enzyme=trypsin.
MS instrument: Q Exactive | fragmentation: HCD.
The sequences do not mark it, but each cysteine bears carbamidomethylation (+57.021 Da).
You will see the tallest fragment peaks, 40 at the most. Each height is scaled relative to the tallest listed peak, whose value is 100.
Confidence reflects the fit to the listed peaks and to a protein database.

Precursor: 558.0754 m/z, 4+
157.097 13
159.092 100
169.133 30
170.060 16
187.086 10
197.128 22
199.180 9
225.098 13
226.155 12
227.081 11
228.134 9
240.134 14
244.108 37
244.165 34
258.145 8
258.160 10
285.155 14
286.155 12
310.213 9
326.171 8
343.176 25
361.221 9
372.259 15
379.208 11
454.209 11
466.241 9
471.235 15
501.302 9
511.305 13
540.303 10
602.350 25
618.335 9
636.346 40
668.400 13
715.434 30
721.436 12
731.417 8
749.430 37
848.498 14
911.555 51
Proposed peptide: no confident match
Observed mass: 2228.272 Da